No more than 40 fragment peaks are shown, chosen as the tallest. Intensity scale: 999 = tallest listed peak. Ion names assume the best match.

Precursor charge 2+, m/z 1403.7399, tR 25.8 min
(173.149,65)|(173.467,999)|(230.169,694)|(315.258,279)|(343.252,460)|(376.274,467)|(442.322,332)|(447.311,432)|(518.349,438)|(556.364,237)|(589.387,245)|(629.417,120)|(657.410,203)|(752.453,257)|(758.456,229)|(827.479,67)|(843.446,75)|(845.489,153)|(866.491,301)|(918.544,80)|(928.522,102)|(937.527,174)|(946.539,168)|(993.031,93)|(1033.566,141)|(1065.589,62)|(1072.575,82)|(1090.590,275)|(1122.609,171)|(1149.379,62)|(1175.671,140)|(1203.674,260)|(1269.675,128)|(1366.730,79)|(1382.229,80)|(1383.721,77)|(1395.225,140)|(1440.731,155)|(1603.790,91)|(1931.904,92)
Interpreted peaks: 230.17 cleaved tag | 315.26 a1 | 343.25 b1 | 376.27 y1 | 442.32 b2 | 447.31 y2 | 518.35 y3 | 556.36 b3 | 589.39 y4 | 629.42 a4 | 657.41 b4 | 752.45 y5 | 758.46 b5 | 827.48 b6-H2O | 845.49 b6 | 866.49 y6 | 918.54 a7 | 928.52 b7-H2O | 937.53 y7 | 946.54 b7 | 1033.57 b8 | 1065.59 y8 | 1072.58 b9-H2O | 1090.59 b9 | 1122.61 y9 | 1175.67 a10 | 1203.67 b10 | 1269.68 y10 | 1366.73 b11 | 1383.72 y11 | 1395.23 p-NH3²⁺ | 1440.73 y12 | 1603.79 y13
Interpretation: (tmt)-IVNTTSTSGIYGNFGQANYAAAK(tmt) (confidence 0.99)
Mods: a TMT 6/10/11-plex tag on the N-terminus and a TMT 6/10/11-plex tag on K23
Elemental formula: C119[13C]8H198N30[15N]2O39
Calculated mass: 2805.4703 Da
Precursor error: -1.8 ppm
Intensity explained: 83%
Bonds covered: 22 of 22
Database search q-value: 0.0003
Protein: Peroxisomal hydratase-dehydrogenase-epimerase (CTHT_0039010, G0S3V4)
Protein positions: 439-461

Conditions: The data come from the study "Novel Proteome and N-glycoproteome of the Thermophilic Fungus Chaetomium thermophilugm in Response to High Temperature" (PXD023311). The biological material was derived from Thermochaetoides thermophila. Recorded for this sample: strain: CGMCC 3.17990; material: mycelium; medium: CCM medium; time: 3 days growth; temperature: 30, 50 and 55 °C mixed in one TMT set; fraction: 6. The protease used was trypsin. The spectra come from Q Exactive Plus, and fragmentation was by HCD.